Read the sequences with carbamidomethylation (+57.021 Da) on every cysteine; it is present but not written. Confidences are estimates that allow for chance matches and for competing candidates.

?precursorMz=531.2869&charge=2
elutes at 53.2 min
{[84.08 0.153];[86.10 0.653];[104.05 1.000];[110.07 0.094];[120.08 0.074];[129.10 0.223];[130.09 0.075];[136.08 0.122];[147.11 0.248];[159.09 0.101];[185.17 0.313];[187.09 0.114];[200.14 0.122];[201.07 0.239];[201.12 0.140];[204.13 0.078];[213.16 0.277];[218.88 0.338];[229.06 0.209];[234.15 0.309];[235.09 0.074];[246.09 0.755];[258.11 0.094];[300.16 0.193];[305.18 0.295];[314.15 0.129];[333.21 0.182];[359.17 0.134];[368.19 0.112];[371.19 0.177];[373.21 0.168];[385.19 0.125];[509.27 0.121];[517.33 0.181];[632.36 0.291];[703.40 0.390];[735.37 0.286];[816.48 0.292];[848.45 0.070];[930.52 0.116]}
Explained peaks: {"84.08": "immonium K-NH3", "86.10": "immonium L/I", "104.05": "immonium M", "129.10": "y1-H2O", "130.09": "y1-NH3", "147.11": "y1", "229.06": "b2-NH3", "234.15": "y2", "246.09": "b2", "258.11": "int(ADA)", "300.16": "int(LAD)", "333.21": "y3", "359.17": "b3", "371.19": "int(LADA)", "517.33": "y5", "632.36": "y6", "703.40": "y7", "816.48": "y8", "930.52": "y9"}
Peptide call: MNLADALVSK
Confidence: 99%
PTMs: none
Elemental formula: C45H80N12O15S
Explained intensity: 63%
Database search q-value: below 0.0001
Source protein: cAMP-dependent protein kinase type II regulatory subunit (Pka-R2, P81900)
Observed mass: 1060.559 Da
Looks chimeric with: VLLPEFGGTK, charge 2, m/z 530.80; its peaks: b2 213.16, y3 305.18, y5 509.27, y7 735.37, y8 848.45

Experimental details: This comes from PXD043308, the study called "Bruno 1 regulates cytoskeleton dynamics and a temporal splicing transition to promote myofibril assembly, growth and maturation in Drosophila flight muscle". Species: Drosophila melanogaster. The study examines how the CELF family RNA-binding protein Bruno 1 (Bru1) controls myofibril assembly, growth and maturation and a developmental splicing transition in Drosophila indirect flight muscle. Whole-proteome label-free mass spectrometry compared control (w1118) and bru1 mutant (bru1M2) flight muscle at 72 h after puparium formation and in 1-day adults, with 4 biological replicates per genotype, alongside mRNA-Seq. Conditions of this sample: material: flight muscle. Enzymatic digestion was performed using trypsin. Instrument and fragmentation method: Q Exactive HF, HCD.